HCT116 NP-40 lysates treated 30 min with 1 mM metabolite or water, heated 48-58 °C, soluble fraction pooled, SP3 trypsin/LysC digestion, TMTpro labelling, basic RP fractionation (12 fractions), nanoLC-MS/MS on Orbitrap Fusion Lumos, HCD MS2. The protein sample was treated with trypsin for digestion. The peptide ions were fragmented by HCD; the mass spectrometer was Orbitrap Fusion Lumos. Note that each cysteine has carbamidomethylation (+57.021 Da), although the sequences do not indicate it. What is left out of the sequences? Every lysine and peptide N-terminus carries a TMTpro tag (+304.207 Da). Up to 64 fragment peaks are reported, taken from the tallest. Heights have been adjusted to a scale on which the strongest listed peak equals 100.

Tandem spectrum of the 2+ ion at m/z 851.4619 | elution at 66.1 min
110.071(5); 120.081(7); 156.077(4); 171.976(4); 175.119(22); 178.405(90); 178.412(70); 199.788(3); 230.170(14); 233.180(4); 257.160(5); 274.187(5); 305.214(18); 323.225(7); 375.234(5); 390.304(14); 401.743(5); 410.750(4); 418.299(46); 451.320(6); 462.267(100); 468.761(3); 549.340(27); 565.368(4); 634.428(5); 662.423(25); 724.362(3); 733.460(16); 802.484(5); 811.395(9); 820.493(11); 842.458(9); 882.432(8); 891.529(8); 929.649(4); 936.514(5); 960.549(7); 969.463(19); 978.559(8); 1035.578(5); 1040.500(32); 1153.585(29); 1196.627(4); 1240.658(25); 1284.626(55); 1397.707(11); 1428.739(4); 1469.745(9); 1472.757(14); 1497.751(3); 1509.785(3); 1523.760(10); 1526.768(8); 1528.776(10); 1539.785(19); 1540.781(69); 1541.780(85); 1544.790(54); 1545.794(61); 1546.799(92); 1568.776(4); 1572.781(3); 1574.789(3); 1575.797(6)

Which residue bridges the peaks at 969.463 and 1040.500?
The spacing comes out at 71.037. That corresponds to alanine (A), residue mass 71.037.

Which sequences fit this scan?
LMLASASFDSTVR (0.98)

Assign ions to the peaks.
ion	m/z
immonium F	120.081
y1	175.119
y2-NH3	257.160
y2	274.187
tag ion	305.214
y3	375.234
a1	390.304
b1	418.299
y4	462.267
b2	549.340
a3	634.428
b3	662.423
y6	724.362
b4	733.460
b5-H2O	802.484
y7	811.395
b5	820.493
precursor-H2O^2	842.458
y8	882.432
b6	891.529
b7-H2O	960.549
y9	969.463
b7	978.559
y10	1040.500
y11	1153.585
b9	1240.658
y12	1284.626
b11	1428.739
b12-H2O	1509.785

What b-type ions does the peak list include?
b1, b2, b3, b4, b5, b6, b7, b9 and b11.

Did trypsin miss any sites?
No missed sites.

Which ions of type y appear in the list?
y1, y2, y3, y4, y6, y7, y8, y9, y10, y11 and y12.

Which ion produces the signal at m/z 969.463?
m/z 969.463, ion y9, the last 9 residues (SASFDSTVR), charge 1+.